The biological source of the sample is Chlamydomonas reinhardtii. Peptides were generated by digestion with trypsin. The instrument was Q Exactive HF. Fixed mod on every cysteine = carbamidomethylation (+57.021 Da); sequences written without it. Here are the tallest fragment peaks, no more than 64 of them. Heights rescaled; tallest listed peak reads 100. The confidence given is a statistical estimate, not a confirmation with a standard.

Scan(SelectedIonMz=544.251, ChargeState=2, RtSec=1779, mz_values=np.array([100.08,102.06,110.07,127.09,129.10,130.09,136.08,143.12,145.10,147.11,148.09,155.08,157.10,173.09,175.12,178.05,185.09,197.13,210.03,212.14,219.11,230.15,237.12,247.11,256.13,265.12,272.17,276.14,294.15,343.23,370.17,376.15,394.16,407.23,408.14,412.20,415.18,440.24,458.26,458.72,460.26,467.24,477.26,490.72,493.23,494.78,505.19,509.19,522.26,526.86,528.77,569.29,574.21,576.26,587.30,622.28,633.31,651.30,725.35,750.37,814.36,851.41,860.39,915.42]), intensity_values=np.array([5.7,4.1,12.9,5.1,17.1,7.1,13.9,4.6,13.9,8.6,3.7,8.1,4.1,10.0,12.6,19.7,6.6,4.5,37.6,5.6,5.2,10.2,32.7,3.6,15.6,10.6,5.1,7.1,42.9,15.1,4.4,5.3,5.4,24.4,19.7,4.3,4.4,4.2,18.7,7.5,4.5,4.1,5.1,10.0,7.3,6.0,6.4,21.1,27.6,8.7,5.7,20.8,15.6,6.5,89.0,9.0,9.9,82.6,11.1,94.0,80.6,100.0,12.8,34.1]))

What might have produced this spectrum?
{"ATTYEDIM[+15.9949]K": "confident"}

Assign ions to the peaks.
147.11 (y1), 294.15 (y2), 407.23 (y3), 522.26 (y4), 651.30 (y5), 814.36 (y6), 915.42 (y7), 173.09 (b2), 129.10 (y1-H2O), 130.09 (y1-NH3), 230.15 (y2-CH4SO), 276.14 (y2-H2O), 343.23 (y3-CH4SO), 458.26 (y4-CH4SO), 587.30 (y5-CH4SO), 750.37 (y6-CH4SO), 851.41 (y7-CH4SO), 155.08 (b2-H2O), 256.13 (b3-H2O), 145.10 (a2), 376.15 (internal DIM[+15.9949]), 394.16 (internal TYE), 408.14 (internal YED), 509.19 (internal TYED), 102.06 (imm E), 136.08 (imm Y)

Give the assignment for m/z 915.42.
m/z 915.42 represents y7, namely the last 7 residues (TYEDIMK), charge 1+.

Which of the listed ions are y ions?
y1, y2, y3, y4, y5, y6 and y7.